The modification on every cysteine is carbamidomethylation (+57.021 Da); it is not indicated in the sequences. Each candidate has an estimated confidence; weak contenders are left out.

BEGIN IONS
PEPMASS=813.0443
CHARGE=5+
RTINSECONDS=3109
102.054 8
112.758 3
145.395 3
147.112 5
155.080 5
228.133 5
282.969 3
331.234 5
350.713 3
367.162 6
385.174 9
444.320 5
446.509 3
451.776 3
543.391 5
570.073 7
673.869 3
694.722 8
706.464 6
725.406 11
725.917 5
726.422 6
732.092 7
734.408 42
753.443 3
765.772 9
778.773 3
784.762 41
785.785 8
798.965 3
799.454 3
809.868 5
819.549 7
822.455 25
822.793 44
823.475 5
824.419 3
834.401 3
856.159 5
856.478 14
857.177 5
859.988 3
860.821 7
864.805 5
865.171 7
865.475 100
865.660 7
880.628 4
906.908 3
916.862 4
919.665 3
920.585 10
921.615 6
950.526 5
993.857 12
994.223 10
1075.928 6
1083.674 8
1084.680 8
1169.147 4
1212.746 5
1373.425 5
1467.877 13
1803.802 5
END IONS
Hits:
  PGSPPREVVPRPRPGVTEATITGLEPGTEYTIYVIALK, 0.90
Elemental formula: C184H298N48O55
Theoretical neutral mass: 4060.1997 Da
Error: -3.6 ppm
Bonds covered: 12 of 37
Protein: Fibronectin (FN1, P02751)
Residues: 2031-2068
Neutral mass: 4060.185 Da
Labelled peaks: {"102.054": "imm. E", "147.112": "y1", "155.080": "b2", "331.234": "y3", "385.174": "int EPGT", "444.320": "y4", "543.391": "y5", "725.406": "y13-H2O++", "734.408": "y13++", "765.772": "b22+++", "784.762": "b23+++", "819.549": "y7", "822.455": "b24+++", "822.793": "b24+++ isotope", "865.475": "b25+++", "920.585": "y8", "950.526": "b28+++"}

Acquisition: The specimen is from Homo sapiens. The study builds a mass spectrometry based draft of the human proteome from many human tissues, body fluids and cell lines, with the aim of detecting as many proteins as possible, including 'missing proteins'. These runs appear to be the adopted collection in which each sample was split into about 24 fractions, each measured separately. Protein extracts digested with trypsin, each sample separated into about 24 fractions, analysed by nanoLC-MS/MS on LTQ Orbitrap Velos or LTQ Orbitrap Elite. Digest: trypsin. Frag. method: HCD.